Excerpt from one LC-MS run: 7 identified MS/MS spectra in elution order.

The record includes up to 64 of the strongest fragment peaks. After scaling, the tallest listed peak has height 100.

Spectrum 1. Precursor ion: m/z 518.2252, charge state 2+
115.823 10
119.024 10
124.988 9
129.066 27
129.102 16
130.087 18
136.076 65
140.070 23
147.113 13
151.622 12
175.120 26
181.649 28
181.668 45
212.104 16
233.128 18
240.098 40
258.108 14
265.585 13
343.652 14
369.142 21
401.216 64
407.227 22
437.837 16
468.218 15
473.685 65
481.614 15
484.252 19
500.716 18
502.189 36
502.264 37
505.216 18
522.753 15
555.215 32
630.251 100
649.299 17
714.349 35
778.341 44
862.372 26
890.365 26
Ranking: {"EQEM[+15.9949]TPER": "confident"}
Mass error: +1.9 ppm
Explained intensity: 27%
What each peak is: y3 at 401.216 | y6 at 778.341 | b2-H2O at 240.098 | y4 at 502.264 | y1 at 175.120 | b3-H2O at 369.142 | y4-H2O at 484.252 | y5 at 649.299 | b2 at 258.108

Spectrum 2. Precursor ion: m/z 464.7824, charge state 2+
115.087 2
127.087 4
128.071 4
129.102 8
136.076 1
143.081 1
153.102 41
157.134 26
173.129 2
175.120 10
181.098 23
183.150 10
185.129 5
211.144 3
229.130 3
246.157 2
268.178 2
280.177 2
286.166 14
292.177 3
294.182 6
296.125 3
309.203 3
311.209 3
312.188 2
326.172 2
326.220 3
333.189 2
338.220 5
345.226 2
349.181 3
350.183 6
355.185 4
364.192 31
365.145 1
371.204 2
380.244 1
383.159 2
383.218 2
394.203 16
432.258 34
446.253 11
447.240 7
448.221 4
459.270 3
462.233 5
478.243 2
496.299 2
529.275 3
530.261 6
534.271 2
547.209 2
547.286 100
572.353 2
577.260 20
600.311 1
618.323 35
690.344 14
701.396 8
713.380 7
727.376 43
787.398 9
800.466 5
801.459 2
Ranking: {"KVELAAAAR": "probable"}
Mass error: +0.1 ppm
Explained intensity: 6%
What each peak is: y1 at 175.120 | y7 at 701.396 | y8 at 800.466 | y5 at 459.270 | b2-NH3 at 211.144 | y2-NH3 at 229.130 | y2 at 246.157 | y6 at 572.353 | y4-NH3 at 371.204

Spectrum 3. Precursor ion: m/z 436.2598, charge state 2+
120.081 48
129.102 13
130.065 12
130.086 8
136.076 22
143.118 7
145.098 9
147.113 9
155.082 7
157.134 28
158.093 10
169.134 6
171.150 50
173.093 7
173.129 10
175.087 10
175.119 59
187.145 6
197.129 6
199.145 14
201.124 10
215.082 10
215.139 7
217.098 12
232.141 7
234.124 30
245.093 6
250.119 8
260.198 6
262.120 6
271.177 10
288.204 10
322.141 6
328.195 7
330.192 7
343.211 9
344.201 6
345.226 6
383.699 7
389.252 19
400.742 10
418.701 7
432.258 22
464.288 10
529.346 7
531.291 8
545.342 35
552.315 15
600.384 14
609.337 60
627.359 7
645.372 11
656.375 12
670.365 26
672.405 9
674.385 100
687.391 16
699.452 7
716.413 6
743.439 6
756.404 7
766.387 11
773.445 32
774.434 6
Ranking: {"LAGRGELR": "probable"}
Mass error: +1.7 ppm
Explained intensity: 17%
What each peak is: y1 at 175.119 | a2 at 157.134 | y6-NH3 at 670.365 | y6 at 687.391 | y1-NH3 at 158.093 | y2-NH3 at 271.177 | y2 at 288.204 | y6++ at 344.201
Likely also present: VVELSLGR (2+), giving b2 at 199.145 | y2 at 232.141 | y3 at 345.226 | y4 at 432.258 | y5 at 545.342 | y6 at 674.385

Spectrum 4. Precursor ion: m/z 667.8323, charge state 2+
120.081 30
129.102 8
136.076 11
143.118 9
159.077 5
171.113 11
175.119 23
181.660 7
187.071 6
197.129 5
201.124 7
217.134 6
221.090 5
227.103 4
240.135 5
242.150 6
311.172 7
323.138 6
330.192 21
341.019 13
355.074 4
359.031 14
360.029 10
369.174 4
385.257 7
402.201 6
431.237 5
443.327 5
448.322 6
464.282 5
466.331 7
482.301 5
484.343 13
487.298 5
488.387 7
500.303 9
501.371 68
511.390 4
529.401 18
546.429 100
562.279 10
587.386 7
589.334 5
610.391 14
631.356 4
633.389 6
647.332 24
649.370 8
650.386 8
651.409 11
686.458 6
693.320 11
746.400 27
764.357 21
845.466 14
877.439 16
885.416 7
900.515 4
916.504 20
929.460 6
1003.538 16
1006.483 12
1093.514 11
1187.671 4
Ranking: {"AGLSELAMMAANR": "confident"}
Mass error: +1.4 ppm
Explained intensity: 16%
What each peak is: y1 at 175.119 | y7 at 764.357 | y8 at 877.439 | y9 at 1006.483 | y10 at 1093.514 | y6 at 693.320 | y5 at 562.279 | b4-H2O at 311.172 | b3 at 242.150 | y4 at 431.237

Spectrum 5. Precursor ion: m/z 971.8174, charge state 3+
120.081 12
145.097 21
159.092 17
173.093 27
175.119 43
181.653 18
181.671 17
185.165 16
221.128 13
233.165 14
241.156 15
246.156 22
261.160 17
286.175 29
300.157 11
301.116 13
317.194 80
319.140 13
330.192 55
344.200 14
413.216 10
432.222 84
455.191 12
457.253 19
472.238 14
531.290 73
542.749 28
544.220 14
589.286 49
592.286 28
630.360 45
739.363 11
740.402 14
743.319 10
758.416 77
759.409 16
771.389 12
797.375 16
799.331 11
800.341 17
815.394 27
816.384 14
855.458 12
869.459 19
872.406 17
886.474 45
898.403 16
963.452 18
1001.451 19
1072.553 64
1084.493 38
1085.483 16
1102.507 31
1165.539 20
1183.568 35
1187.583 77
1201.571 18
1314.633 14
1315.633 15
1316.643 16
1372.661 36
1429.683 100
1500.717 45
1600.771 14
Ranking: {"TAIADSAGGAGETVLVAGGQDWQQVVDAAR": "confident"}
Mass error: +1.4 ppm
Explained intensity: 68%
What each peak is: y13 at 1429.683 | y4 at 432.222 | y3 at 317.194 | y10 at 1187.583 | y7 at 758.416 | y5 at 531.290 | y9 at 1072.553 | y6 at 630.360 | y8 at 886.474 | y14 at 1500.717 | y1 at 175.119 | b13-H2O at 1084.493 | y12 at 1372.661 | b14-H2O at 1183.568 | b13 at 1102.507 | b3 at 286.175 | b2 at 173.093 | b10 at 815.394 | y2 at 246.156 | a2 at 145.097 | y8-NH3 at 869.459 | b12 at 1001.451 | b14 at 1201.571 | Imm-W at 159.092 | b11 at 872.406 | b10-H2O at 797.375 | y11 M+1 at 1316.643 | y11 at 1315.633 | y7-H2O at 740.402 | b5 at 472.238 | internal-GQD at 301.116 | internal-IAD at 300.157

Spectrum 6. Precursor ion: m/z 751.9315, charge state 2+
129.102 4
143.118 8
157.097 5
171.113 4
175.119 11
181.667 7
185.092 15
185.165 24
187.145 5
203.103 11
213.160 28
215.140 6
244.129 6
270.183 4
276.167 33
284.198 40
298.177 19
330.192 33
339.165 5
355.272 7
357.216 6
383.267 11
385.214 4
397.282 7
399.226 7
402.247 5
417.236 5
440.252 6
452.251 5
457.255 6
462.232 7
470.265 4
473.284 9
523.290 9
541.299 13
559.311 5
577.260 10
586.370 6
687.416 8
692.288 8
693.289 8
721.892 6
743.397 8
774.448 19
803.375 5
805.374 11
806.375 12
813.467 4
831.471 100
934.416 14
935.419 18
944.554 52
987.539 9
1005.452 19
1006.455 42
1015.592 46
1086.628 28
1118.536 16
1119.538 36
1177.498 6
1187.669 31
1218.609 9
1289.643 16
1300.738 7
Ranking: {"TTLTAALGSTLAQVR": "confident"}
Mass error: +1.4 ppm
Explained intensity: 46%
What each peak is: y8 at 831.471 | y9 at 944.554 | y10 at 1015.592 | y12 at 1187.669 | y11 at 1086.628 | y7 at 774.448 | b3-H2O at 298.177 | b2-H2O at 185.092 | b6-H2O at 541.299 | y1 at 175.119 | b2 at 203.103 | y4 at 473.284 | internal-LG-CO at 143.118 | y6 at 687.416 | b4-H2O at 399.226 | y5 at 586.370 | internal-LTAA at 357.216 | internal-TAA at 244.129 | internal-TL at 215.140 | b6 at 559.311 | y3 at 402.247 | internal-TL-CO at 187.145 | b4 at 417.236 | y8-H2O at 813.467 | b5-H2O at 470.265 | internal-LG at 171.113
Likely also present: LVAVLAELDDADTR (2+), giving b2 at 213.160 | y2 at 276.167 | b3 at 284.198 | b4 at 383.267 | y4 at 462.232 | y5 at 577.260 | y6 at 692.288 | y7 at 805.374 | y8 at 934.416 | y9 at 1005.452 | y10 at 1118.536

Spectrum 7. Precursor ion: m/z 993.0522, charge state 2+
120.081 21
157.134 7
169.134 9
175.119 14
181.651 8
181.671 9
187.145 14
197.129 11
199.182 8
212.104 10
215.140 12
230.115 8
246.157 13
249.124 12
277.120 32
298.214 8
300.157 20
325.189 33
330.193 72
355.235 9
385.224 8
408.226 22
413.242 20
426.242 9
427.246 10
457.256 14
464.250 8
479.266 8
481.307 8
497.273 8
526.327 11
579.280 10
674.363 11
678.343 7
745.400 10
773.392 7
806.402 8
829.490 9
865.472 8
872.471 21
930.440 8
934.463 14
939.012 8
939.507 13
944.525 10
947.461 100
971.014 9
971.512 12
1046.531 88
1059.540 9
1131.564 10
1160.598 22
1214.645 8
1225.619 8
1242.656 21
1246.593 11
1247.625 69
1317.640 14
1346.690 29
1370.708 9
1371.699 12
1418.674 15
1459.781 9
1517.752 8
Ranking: {"LLGELLVSTDDSGNLAVLR": "confident"}
Mass error: +2.9 ppm
Explained intensity: 23%
What each peak is: y12 at 1247.625 | y13 at 1346.690 | y11 at 1160.598 | b4 at 413.242 | internal-LGE at 300.157 | y1 at 175.119 | b5 at 526.327 | y9 at 944.525 | y14 at 1459.781 | y8 at 829.490 | y10 at 1059.540 | a2 at 199.182 | y9-NH3++ at 464.250 | b12-H2O at 1225.619
Likely also present: LALAVVTADC[+57.0215]VPVLMADAR (2+), giving y2 at 246.157 | b3 at 298.214 | y8 at 872.471 | y10 at 1131.564 | y11 at 1246.593 | y12 at 1317.640 | y13 at 1418.674 | y14 at 1517.752

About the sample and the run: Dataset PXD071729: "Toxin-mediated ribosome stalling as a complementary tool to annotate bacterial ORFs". The sample under study is from Mycobacterium tuberculosis H37Rv. Protein cleavage by trypsin. Spectra were acquired on Orbitrap Eclipse.